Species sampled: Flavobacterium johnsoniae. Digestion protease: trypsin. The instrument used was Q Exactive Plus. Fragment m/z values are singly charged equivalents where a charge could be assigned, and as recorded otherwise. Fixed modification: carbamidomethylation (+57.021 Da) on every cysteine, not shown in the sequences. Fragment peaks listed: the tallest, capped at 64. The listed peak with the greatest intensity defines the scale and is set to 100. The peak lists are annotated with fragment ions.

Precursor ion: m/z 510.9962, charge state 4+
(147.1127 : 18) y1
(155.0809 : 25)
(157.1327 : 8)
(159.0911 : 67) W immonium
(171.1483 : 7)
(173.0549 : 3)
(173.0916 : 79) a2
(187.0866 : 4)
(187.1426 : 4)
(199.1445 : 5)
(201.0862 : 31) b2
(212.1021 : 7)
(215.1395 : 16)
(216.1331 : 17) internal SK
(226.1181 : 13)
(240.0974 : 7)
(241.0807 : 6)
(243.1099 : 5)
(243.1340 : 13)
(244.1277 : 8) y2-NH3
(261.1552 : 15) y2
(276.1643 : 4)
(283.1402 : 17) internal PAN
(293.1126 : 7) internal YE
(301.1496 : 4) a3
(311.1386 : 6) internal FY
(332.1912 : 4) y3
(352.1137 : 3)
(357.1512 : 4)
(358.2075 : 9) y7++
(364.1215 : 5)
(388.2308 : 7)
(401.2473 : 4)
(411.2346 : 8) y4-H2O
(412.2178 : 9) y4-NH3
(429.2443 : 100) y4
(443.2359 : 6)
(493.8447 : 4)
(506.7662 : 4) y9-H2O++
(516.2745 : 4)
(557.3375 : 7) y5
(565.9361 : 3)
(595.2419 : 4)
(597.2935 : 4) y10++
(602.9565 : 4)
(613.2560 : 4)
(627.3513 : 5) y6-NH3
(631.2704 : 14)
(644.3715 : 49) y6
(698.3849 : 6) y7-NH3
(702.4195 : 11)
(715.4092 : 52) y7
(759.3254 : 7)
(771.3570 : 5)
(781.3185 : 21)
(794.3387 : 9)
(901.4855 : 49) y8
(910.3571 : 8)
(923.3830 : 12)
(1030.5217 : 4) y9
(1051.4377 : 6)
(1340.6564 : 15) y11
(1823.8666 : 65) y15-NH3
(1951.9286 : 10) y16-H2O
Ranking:
1. AEQEDKFYEWASKPANK (very strong)
Modifications: none; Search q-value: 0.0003; Observed mass: 2039.956 Da